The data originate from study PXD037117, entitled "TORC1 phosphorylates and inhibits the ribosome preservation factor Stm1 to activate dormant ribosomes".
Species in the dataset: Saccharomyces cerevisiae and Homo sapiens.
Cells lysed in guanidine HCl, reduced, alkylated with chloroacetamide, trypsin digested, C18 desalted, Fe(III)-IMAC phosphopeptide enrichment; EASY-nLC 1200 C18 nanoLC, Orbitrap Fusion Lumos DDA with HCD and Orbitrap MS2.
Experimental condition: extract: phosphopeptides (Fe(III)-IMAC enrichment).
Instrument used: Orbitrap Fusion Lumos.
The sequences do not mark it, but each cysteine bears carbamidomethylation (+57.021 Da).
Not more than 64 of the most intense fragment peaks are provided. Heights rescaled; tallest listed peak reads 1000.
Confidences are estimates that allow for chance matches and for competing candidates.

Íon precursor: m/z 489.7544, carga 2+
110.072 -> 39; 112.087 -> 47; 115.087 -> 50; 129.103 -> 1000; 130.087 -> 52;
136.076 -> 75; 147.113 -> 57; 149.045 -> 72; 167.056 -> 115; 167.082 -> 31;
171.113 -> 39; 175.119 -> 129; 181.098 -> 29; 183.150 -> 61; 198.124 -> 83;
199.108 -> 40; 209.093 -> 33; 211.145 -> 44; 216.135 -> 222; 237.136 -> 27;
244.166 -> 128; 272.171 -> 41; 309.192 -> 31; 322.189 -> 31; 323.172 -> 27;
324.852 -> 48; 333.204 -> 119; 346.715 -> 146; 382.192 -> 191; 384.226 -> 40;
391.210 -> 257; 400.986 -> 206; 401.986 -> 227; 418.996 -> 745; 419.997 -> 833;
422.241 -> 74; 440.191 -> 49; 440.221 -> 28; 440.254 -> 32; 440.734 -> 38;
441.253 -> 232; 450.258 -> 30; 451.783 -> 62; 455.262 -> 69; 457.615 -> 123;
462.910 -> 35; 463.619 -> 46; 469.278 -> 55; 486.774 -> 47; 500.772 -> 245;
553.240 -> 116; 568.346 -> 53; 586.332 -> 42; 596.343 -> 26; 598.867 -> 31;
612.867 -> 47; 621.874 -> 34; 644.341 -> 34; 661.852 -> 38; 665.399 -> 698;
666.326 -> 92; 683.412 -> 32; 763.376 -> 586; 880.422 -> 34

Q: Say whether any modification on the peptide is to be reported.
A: The answer is yes: phosphorylation on S7.

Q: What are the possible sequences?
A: SKPLAAS[+79.9663]PK
Chance of being right: 99%

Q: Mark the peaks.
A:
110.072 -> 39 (?); 112.087 -> 47 (?); 115.087 -> 50 (?); 129.103 -> 1000 (y1-H2O); 130.087 -> 52 (y1-NH3);
136.076 -> 75 (?); 147.113 -> 57 (y1); 149.045 -> 72 (?); 167.056 -> 115 (?); 167.082 -> 31 (?);
171.113 -> 39 (?); 175.119 -> 129 (?); 181.098 -> 29 (?); 183.150 -> 61 (?); 198.124 -> 83 (b2-H2O);
199.108 -> 40 (b2-NH3); 209.093 -> 33 (?); 211.145 -> 44 (?); 216.135 -> 222 (b2); 237.136 -> 27 (?);
244.166 -> 128 (y2); 272.171 -> 41 (?); 309.192 -> 31 (?); 322.189 -> 31 (?); 323.172 -> 27 (?);
324.852 -> 48 (?); 333.204 -> 119 (y7-H3PO4 2+); 346.715 -> 146 (?); 382.192 -> 191 (y7 2+); 384.226 -> 40 (y4-H3PO4);
391.210 -> 257 (?); 400.986 -> 206 (?); 401.986 -> 227 (?); 418.996 -> 745 (?); 419.997 -> 833 (?);
422.241 -> 74 (?); 440.191 -> 49 (?); 440.221 -> 28 (?); 440.254 -> 32 (?); 440.734 -> 38 (?);
441.253 -> 232 (?); 450.258 -> 30 (?); 451.783 -> 62 (?); 455.262 -> 69 (y5-H3PO4); 457.615 -> 123 (?);
462.910 -> 35 (?); 463.619 -> 46 (?); 469.278 -> 55 (?); 486.774 -> 47 (?); 500.772 -> 245 (?);
553.240 -> 116 (y5); 568.346 -> 53 (b6); 586.332 -> 42 (?); 596.343 -> 26 (?); 598.867 -> 31 (?);
612.867 -> 47 (?); 621.874 -> 34 (?); 644.341 -> 34 (?); 661.852 -> 38 (?); 665.399 -> 698 (y7-H3PO4);
666.326 -> 92 (y6); 683.412 -> 32 (?); 763.376 -> 586 (y7); 880.422 -> 34 (?)

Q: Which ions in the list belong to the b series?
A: b2 and b6.

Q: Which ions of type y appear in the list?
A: y1, y2, y5, y6 and y7.

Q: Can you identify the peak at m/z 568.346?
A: The identity of the m/z 568.346 peak is b6: the first 6 residues (SKPLAA), charge 1+.

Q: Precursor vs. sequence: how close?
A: That is an error of -0.5 ppm, since the calculated m/z is 489.7546.